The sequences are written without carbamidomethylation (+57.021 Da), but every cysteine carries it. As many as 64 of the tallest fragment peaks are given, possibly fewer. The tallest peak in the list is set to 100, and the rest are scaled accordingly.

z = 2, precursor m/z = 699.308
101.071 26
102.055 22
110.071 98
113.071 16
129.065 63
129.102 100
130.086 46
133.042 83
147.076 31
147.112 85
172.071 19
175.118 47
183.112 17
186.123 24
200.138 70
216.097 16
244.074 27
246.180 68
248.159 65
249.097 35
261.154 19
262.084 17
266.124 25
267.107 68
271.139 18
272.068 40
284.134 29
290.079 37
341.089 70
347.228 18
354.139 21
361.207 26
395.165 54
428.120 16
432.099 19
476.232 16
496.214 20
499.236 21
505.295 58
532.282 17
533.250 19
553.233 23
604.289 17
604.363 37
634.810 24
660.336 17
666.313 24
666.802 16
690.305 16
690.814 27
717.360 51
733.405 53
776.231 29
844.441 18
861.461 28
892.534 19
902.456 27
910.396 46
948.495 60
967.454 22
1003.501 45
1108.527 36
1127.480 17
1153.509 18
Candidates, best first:
  ECCSQEVSAVTK | very high
Modified residues: only the fixed ones; Chemical formula: C54H92N16O23S2; Calculated monoisotopic mass: 1396.5963 Da; Share of listed intensity explained: 39%; Bond coverage: 9 of 11; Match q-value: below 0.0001; Measured neutral mass: 1396.601 Da; Order not fixed by the main ion series: E1-C2, S8-A9
Fragment assignments: 101.071 imm Q, 102.055 a1, 129.102 y1-18, 130.086 y1-17, 133.042 imm C(cam), 147.112 y1, 248.159 y2, 262.084 a2, 272.068 b2-18, 290.079 b2, 347.228 y3, 432.099 b3-18, 505.295 y5, 604.363 y6, 733.405 y7, 776.231 b6-18, 844.441 y8-17, 861.461 y8, 948.495 y9, 1108.527 y10

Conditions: The sample was prepared from Sparus aurata. Sample conditions: material: skin mucus; treatment: hypoxia. Peptides were generated by digestion with trypsin. The measurements were made on Q Exactive.